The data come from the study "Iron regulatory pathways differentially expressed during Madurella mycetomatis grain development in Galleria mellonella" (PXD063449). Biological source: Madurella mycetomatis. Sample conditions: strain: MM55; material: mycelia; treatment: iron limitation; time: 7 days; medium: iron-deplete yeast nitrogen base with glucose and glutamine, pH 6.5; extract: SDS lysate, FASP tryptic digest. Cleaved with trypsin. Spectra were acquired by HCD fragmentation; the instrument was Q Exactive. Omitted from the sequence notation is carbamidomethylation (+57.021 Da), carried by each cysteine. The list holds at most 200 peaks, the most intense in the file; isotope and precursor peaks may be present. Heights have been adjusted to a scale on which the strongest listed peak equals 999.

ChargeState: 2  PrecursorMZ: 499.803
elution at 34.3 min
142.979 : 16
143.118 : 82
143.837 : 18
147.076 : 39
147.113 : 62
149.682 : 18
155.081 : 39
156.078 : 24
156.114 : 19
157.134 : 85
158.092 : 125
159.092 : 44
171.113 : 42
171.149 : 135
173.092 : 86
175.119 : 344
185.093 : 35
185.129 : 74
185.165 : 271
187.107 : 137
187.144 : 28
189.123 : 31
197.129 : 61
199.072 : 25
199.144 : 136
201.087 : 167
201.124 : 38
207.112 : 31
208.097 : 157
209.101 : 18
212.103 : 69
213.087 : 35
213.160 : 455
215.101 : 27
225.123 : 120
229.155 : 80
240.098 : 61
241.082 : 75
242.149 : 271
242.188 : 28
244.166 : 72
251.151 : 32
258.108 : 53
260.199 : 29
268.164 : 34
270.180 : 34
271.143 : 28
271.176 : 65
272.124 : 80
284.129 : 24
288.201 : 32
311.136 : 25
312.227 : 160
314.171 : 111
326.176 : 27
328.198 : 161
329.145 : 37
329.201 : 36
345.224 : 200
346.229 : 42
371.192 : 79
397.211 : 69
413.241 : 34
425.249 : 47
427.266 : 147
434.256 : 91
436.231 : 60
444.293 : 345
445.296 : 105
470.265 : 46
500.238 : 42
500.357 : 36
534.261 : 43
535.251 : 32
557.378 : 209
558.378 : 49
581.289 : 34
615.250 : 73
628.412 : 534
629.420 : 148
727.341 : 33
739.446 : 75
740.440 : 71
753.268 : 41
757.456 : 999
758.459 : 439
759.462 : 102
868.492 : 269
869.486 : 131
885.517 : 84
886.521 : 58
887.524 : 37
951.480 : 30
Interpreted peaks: y1 +R 175.119; y2 +I 288.201; y3 +G 345.224; y4 +V 444.293; y5 +I 557.378; y6 +A 628.412; y7 +E 757.456; y8 +Q 885.517; b2 +LQ 242.149; b3 +E 371.192; y1-17 158.092; y2-17 271.176; y3-17 328.198; y4-17 427.266; y7-18 739.446; y8-17 868.492; y8-18^2+ 434.256; b2-17 225.123; internal GI-28 143.118; internal AI-28 157.134; internal GI 171.113; internal EA-28 173.092; internal AI 185.129; internal IV-28 185.165; internal EA 201.087; internal IV 213.160; internal QE-18 240.098; internal QE 258.108; internal IVG 270.180; internal QEA-18 311.136; internal EAI 314.171; internal QEA 329.145; internal EAIV 413.241; y3-17 13C 329.201; y3 13C 346.229; y4 13C 445.296; y5 13C 558.378; y6 13C 629.420; y7 13C 758.459; y7 13C2 759.462; y8 13C 886.521; y8 13C2 887.524
Candidate: LQEAIVGIR
Confidence: 0.99
Modified residues: none
Calculated monoisotopic mass: 997.5920 Da
Intensity explained: 72%
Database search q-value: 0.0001
Organism: Madurella mycetomatis
Precursor neutral mass: 997.591 Da
Order not shown by the fragments: none